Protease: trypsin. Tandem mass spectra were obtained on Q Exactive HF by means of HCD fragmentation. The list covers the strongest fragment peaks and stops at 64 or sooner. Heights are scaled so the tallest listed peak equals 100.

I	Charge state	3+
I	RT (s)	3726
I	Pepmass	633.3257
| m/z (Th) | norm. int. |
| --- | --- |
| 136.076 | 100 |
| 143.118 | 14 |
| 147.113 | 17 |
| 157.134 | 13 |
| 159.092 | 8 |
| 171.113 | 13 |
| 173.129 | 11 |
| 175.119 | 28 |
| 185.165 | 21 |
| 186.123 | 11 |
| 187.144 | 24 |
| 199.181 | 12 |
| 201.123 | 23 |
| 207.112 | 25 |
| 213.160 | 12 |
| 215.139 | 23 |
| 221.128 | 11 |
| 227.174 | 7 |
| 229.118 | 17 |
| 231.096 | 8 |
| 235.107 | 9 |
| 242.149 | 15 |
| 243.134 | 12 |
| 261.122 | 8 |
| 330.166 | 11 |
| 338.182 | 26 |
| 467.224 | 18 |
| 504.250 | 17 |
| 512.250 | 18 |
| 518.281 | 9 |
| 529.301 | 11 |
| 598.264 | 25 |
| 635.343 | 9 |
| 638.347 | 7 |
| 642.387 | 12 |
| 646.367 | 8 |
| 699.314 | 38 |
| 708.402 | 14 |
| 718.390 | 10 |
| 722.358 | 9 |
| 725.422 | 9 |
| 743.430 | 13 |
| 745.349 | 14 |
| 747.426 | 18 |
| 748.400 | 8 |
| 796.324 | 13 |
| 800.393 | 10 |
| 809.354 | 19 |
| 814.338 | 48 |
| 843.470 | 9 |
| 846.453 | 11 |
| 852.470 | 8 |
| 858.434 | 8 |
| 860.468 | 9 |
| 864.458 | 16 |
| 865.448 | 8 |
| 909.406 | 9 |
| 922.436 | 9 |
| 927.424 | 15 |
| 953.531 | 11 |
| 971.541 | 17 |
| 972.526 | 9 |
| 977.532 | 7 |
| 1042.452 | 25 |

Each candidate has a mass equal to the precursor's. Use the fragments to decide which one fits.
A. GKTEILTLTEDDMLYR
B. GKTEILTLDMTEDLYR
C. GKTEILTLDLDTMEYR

GKTEILTLDLDTMEYR, option C. Ion matches (b and y): 7 for A, 9 for B and 13 for C.

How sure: 99%
Peak annotations:
* 136.076 = Y immonium
* 814.338 = y6
* 699.314 = y5
* 175.119 = y1
* 338.182 = y2
* 598.264 = y4
* 1042.452 = y8
* 187.144 = internal-LT-CO
* 201.123 = internal-LD-CO
* 215.139 = internal-LT
* 467.224 = y3
* 971.541 = b9
* 229.118 = internal-LD
* 927.424 = y7
* 743.430 = b7
* 796.324 = y6-H2O
* 199.181 = internal-IL-CO
* 642.387 = b6
* 243.134 = internal-EI
* 330.166 = internal-TLD
* 186.123 = b2
* 529.301 = b5
* 953.531 = b9-H2O
* 909.406 = y7-H2O
* 725.422 = b7-H2O
* 231.096 = internal-TE
* 227.174 = internal-IL